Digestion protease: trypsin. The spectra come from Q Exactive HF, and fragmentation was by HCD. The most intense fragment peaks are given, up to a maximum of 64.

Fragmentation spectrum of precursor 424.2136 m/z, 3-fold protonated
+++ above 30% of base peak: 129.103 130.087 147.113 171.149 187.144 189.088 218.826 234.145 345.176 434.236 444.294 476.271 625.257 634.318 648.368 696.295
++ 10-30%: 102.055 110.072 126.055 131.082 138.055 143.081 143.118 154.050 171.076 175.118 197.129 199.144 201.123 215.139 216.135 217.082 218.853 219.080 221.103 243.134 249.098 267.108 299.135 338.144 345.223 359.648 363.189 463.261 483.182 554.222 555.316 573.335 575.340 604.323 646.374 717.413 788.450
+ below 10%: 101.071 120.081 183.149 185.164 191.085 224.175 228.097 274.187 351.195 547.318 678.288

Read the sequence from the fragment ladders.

Neutral precursor mass: 1269.619 Da, from m/z 424.2136 at charge 3+.

y series, C-terminal residue first, counted from water plus a proton (19.018):
y1 147.113: +128.095 = K
y2 234.145: +87.032 = S
y3 363.189: +129.044 = E
y4 476.271: +113.082 = L/I
y5 575.340: +99.069 = V
y6 646.374: +71.034 = A
y7 717.413: +71.039 = A
y8 788.450: +71.037 = A
Last y ion to MH+: 482.18 = a gap that this step does not resolve

b fragments, read from the N-terminus, starting with one proton (1.007):
b2 217.082: +216.075 = a gap consistent with D + T, or E + S
b4 483.182: +266.100 = a gap consistent with E + H
b5 554.222: +71.040 = A
b6 625.257: +71.035 = A
b7 696.295: +71.038 = A

The steps fix {216.075}{266.100}AAAVLESK, where a mass stands for residues that they leave open. Each L may be isoleucine.

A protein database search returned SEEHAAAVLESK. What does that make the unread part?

216.075: SE, 216.075 by calculation
266.100: EH, 266.102 by calculation
Total: 1269.620 Da calculated, 1269.619 Da from the precursor.

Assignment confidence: 99%
Peaks accounted for: 234.145 (y2+); 476.271 (y4+); 129.103 (y1-H2O+); 696.295 (b7+); 147.113 (y1+); 189.088 (a2+); 625.257 (b6+); 345.176 (y3-H2O+); 130.087 (y1-NH3+); 110.072 (H immonium); 788.450 (y8+); 363.189 (y3+); 216.135 (y2-H2O+); 575.340 (y5+); 463.261 (y9++); 554.222 (b5+); 483.182 (b4+); 102.055 (E immonium); 717.413 (y7+); 217.082 (b2+); 646.374 (y6+); 338.144 (int(EHA)); 678.288 (b7-H2O+)